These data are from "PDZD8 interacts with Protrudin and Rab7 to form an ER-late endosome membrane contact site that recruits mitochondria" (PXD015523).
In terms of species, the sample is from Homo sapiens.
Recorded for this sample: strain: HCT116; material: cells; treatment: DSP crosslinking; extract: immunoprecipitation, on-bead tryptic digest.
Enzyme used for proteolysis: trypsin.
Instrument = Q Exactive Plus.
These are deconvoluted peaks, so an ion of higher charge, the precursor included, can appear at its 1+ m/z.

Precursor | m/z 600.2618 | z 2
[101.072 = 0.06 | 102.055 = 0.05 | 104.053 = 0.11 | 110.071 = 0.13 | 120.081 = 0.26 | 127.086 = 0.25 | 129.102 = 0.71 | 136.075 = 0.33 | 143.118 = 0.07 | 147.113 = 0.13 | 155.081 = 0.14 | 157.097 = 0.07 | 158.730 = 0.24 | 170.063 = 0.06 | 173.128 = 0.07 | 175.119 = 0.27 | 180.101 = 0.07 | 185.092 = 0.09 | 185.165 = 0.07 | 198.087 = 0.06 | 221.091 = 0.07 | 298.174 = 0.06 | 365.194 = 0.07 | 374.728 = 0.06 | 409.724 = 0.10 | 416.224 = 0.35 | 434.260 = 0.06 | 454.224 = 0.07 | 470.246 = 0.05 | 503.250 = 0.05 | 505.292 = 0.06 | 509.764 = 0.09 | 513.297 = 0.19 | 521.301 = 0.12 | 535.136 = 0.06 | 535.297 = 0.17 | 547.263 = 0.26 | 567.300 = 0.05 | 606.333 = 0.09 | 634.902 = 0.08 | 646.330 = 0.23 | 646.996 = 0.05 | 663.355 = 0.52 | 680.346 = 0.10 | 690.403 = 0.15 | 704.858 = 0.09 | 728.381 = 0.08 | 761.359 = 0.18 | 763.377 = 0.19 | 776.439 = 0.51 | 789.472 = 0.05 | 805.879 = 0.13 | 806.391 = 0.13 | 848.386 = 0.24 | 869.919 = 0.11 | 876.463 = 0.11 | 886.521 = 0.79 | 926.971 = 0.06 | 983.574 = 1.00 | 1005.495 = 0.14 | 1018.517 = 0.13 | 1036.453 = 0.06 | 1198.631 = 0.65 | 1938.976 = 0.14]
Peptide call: YGMSDVMPSGR - very high, 99%
Formula: C49H78N14O17S2; Calculated monoisotopic mass: 1198.5111 Da; Matched intensity: 19%; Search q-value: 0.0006; Organism: Homo sapiens; Measured neutral mass: 1198.509 Da; Residues whose order the peaks leave open: P8-G10
What each peak is:
M immonium	104.053
Y immonium	136.075
y(1)	175.119
b(2)	221.091
y(4)	416.224
y(5)	547.263
y(6)	646.330
y(7)	761.359
y(8)	848.386
y(10)	1036.453